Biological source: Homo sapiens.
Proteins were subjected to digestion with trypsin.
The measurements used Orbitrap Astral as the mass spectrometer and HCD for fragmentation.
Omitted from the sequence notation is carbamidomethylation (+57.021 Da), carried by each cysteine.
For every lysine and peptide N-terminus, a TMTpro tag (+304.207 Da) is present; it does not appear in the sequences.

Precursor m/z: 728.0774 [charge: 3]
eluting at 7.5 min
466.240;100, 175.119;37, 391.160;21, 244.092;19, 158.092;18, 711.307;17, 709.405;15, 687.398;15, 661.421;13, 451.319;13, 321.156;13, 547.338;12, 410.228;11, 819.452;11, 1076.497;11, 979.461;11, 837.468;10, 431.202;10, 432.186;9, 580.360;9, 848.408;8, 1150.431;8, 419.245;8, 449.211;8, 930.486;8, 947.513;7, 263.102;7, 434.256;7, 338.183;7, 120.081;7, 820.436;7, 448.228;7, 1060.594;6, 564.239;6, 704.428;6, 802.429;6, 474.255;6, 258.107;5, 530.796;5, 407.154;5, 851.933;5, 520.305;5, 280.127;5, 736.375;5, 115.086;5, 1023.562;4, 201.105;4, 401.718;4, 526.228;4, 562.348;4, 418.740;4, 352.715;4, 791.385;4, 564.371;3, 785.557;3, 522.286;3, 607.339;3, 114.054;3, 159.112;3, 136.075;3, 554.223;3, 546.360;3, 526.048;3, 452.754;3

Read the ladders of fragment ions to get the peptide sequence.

Neutral precursor mass: 2181.210 Da, from m/z 728.0774 at charge 3+.

y series (read from the C-terminus; start 19.018, water plus a proton):
y1 451.319: +432.301 = K(+304.21)
y2 580.360: +129.041 = E
y3 709.405: +129.045 = E
y4 837.468: +128.063 = Q
y 1023.562: +186.094 = a gap (could be W, or S + V, in either order)
Difference between MH+ and the last y ion: 1158.66 = a stretch that the mass alone does not identify

Series: b; read from: N-terminus; start: a proton (1.007):
b1 434.256: +433.249 = E with the terminal +304.21
b2 547.338: +113.082 = L/I
b3 704.428: +157.090 = R(+0.98)
b4 819.452: +115.024 = D
b5 947.513: +128.061 = Q
b6 1060.594: +113.081 = L/I

Between the cleavages of b 1060.594 and y 1023.562, by the precursor mass: 99.07 = V

What the steps support is ELR[+0.9840]DQLV<gap 186.094>QEEK; they leave the rest open. Read L as L or I.

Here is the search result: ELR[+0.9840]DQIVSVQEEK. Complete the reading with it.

Gap 186.094 -> SV (186.100)
Whole peptide: calculated 2181.214 Da, measured 2181.210.

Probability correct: 0.90
Annotated peaks:
352.72,b3 2+
401.72,b4-NH3 2+
410.23,b4 2+
434.26,b1
451.32,y1
474.26,b5 2+
522.29,b6-NH3 2+
530.80,b6 2+
547.34,b2
562.35,y2-H2O
580.36,y2
687.40,b3-NH3
704.43,b3
709.41,y3
802.43,b4-NH3
819.45,b4
820.44,y4-NH3
837.47,y4
930.49,b5-NH3
947.51,b5
1023.56,y6
1060.59,b6